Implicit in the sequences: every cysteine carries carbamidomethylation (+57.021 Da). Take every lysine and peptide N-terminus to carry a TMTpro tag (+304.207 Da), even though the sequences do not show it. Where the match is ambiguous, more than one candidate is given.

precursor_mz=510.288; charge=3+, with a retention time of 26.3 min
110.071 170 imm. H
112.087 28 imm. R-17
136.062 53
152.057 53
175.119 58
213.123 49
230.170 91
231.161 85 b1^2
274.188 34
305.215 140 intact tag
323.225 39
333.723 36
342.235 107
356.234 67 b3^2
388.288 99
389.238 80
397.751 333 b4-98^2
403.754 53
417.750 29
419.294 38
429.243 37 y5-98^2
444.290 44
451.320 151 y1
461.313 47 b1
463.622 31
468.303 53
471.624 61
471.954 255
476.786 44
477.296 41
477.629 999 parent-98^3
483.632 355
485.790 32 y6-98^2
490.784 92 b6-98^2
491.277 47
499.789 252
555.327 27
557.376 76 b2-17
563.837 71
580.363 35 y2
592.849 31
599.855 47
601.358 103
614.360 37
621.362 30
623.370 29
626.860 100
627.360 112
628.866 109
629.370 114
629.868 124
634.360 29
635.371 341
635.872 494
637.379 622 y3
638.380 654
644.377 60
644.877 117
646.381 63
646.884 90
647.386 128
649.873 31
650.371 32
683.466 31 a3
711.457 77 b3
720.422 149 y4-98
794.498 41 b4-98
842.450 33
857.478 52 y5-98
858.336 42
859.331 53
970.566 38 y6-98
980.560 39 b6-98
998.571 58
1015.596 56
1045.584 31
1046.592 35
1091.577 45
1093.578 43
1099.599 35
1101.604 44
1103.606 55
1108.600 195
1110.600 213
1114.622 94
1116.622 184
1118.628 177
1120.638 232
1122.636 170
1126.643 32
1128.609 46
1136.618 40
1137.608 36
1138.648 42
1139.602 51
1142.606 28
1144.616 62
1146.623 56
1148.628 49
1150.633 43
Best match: RIHT[Phospho]GEK
Conf.: 75%
Runners-up: RLHT[Phospho]GEK, probability 25%
Leucine and isoleucine cannot be told apart here.
Observed mass: 1527.842 Da

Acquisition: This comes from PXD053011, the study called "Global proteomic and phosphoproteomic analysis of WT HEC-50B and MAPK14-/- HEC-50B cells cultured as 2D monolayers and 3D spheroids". The sample was prepared from Homo sapiens. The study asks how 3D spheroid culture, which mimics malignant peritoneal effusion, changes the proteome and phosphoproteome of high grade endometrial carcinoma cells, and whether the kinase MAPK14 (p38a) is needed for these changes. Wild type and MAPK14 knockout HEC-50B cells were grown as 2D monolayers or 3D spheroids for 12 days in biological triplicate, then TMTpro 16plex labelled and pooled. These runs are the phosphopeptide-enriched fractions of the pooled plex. Sample details: strain: HEC-50B; material: cells; time: 12 days culture; extract: phosphopeptides (Fe-NTA enrichment); mixed conditions: wild type and MAPK14 knockout, 2D monolayer and 3D spheroid; fraction: 3. The proteins underwent trypsin digestion. Acquired on Orbitrap Exploris 480 with HCD.